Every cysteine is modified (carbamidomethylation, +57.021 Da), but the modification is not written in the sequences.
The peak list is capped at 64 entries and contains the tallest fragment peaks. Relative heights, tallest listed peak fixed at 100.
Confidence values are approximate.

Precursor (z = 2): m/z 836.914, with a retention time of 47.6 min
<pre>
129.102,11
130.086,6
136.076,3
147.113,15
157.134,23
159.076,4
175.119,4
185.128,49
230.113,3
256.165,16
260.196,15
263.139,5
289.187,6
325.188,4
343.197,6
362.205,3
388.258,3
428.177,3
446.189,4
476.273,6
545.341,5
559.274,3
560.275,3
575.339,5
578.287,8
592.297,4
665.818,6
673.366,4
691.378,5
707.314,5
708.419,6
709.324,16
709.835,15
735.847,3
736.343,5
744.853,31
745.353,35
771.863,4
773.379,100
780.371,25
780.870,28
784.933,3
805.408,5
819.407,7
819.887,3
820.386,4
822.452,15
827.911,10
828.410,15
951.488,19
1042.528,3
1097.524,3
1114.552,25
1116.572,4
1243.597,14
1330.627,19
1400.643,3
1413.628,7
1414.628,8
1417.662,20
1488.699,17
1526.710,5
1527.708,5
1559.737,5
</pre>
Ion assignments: 147.113 is y1 +K | 260.196 is y2 +L | 545.341 is y4 +RE | 822.452 is y6 +NY | 951.488 is y7 +E | 1114.552 is y8 +Y | 1243.597 is y9 +E | 1330.627 is y10 +S | 665.818 is y10++ | 1417.662 is y11 +S | 1488.699 is y12 +A | 744.853 is y12++ | 1559.737 is y13 +A | 780.371 is y13++ | 185.128 is b2 +IA | 256.165 is b3 +A | 343.197 is b4 +S | 559.274 is b6 +SE | 1413.628 is b12 | 707.314 is b12++ | 1526.710 is b13 +L | 129.102 is y1-H2O | 130.086 is y1-NH3 | 691.378 is y5-NH3 | 1097.524 is y8-NH3 | 1400.643 is y11-NH3 | 735.847 is y12-H2O++ | 736.343 is y12-NH3++ | 771.863 is y13-NH3++ | 325.188 is b4-H2O | 157.134 is a2 | 827.911 is precursor-H2O++ | 159.076 is internal AS | 230.113 is internal AAS | 136.076 is imm Y | 745.353 is y12++ isotope | 780.870 is y13++ isotope | 828.410 is precursor-H2O++ isotope | 1414.628 is b12 isotope | 1527.708 is b13 isotope
Best match: IAASSEYENYRELK [0.99]
Modified residues: none; Molecular formula: C73H113N19O26; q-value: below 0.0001; Measured neutral mass: 1671.813 Da; Stretches of unproven order: N9-Y10, R11-E12

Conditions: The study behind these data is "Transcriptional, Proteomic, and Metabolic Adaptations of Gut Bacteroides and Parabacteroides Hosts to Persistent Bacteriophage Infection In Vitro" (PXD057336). Pellets and lyophilized supernatants were lysed in SDS/TEAB, reduced with DTT, alkylated with IAA and trypsin-digested on S-Trap columns. 1D nanoLC-MS/MS ran on a 75 cm C18 column with a 140 min gradient on an Orbitrap Exploris 480, top-15 DDA. The digest was prepared with trypsin. MS instrument: Orbitrap Exploris 480 | fragmentation: HCD.